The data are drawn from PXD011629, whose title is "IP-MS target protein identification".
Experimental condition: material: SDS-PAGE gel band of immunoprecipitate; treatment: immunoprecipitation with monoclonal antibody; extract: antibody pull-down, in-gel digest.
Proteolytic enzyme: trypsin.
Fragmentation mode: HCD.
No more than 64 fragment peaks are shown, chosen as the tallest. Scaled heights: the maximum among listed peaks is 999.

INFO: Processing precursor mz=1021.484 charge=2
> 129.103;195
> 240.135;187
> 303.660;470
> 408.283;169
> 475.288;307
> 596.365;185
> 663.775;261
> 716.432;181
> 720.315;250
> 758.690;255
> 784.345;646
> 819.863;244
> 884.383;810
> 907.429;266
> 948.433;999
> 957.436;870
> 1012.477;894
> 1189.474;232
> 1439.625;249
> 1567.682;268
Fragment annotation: 475.288 y4 | 716.432 y6 +LQ | 907.429 y14++ | 1189.474 b9 | 663.775 b10++ +H | 1439.625 b11 +L | 720.315 b11++ | 1567.682 b12 +Q | 784.345 b12++ | 819.863 b13++ +A | 884.383 b14++ +E | 948.433 b15++ +K | 129.103 y1-H2O | 1012.477 precursor-H2O++
Assignment: VEEEEERC(+57.02)QHLQAEKK
Match confidence: near certain
Mods: carbamidomethylation on C8; Formula: C83H136N26O32S; Theoretical neutral mass: 2040.9535 Da; Matched intensity: 73%; Bonds covered: 8 of 15; Protein match: Myosin-9 (MYH9, P35579); Order not shown by the fragments: V1-E2, E3-Q9